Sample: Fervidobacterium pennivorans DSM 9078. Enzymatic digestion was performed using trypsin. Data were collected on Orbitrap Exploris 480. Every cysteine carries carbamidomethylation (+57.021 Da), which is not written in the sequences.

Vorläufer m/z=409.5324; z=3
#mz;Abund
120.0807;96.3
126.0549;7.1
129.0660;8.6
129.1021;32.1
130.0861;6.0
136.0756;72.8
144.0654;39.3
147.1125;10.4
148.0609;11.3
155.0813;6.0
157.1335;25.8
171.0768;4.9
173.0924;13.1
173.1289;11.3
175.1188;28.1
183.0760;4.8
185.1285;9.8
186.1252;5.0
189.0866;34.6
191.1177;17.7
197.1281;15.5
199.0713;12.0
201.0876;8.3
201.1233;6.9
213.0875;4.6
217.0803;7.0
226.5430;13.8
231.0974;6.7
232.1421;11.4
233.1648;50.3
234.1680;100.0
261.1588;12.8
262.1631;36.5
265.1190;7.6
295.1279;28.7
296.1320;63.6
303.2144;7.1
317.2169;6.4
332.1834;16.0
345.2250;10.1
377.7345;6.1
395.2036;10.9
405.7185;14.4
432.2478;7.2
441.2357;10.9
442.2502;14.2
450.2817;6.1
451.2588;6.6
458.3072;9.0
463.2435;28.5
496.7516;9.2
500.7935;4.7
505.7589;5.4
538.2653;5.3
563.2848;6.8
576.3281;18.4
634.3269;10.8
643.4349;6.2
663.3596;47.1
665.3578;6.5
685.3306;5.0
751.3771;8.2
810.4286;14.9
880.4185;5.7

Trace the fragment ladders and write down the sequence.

Precursor neutral mass is 1225.575 Da (m/z 409.5324, charge state 3+).

For the y series, read from the C-terminus and start from water plus a proton (19.018):
y1 175.1188: +156.1010 = R
y2 303.2144: +128.0956 = K
y3 463.2435: +160.0291 = C(+57.02)
y4 576.3281: +113.0846 = L/I
y5 663.3596: +87.0315 = S
y6 810.4286: +147.0690 = F
Mass difference, last y ion to MH+: 416.15 = unidentified residues

Sequence with mass gaps: [416.15]FSLCKR. I and L are not distinguished.

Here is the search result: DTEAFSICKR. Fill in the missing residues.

416.15: DTEA, 416.154 by calculation
Calculated mass 1225.576 Da; observed 1225.575 Da.

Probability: 0.99
Peak identities: imm F = 120.08, y1 = 175.12, a2 = 189.09, b2-H2O = 199.07, b2 = 217.08, y2 = 303.21, y5²⁺ = 332.18, y6²⁺ = 405.72, y7²⁺ = 441.24, y3 = 463.24, y8-H2O²⁺ = 496.75, y8²⁺ = 505.76, y4 = 576.33, y5 = 663.36, y6 = 810.43